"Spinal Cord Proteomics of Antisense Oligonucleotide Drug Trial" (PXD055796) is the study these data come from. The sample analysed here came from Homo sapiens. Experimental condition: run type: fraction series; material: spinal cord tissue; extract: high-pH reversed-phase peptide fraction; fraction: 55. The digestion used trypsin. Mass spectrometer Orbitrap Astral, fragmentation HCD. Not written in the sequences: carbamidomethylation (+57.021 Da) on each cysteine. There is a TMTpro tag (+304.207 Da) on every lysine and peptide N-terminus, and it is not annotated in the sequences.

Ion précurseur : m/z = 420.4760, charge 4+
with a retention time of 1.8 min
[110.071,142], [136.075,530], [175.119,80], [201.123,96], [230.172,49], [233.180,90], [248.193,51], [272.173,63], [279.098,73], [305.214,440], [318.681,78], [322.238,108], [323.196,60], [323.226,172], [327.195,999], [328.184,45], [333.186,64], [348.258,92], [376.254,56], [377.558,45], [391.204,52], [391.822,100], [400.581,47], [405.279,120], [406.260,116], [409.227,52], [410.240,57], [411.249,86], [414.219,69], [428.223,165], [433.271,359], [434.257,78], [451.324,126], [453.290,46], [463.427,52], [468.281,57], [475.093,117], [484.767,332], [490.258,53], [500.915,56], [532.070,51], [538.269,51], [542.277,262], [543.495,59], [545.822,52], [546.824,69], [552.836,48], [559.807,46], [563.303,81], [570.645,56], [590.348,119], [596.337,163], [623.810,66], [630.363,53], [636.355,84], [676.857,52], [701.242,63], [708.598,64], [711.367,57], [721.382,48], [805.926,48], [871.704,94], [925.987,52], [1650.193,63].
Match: QYDISDPQRPR, firm, 99%
Error: -0.6 ppm; Intensity explained: 56%; Source protein: Methanethiol oxidase (SELENBP1, Q13228); Location: 334-344; Residues whose order the peaks leave open: S5-D6, P7-R9
Interpreted peaks:
  136.075 imm(Y)
  175.119 y1
  201.123 internal IS
  272.173 y2
  279.098 internal YD
  305.214 intact tag
  318.681 y5-NH3^2+
  327.195 y5^2+
  405.279 a1
  411.249 y3-NH3
  428.223 y7^2+
  433.271 b1
  484.767 y8^2+
  542.277 y9^2+
  596.337 b2
  623.810 y10^2+
  636.355 y5-NH3
  711.367 b3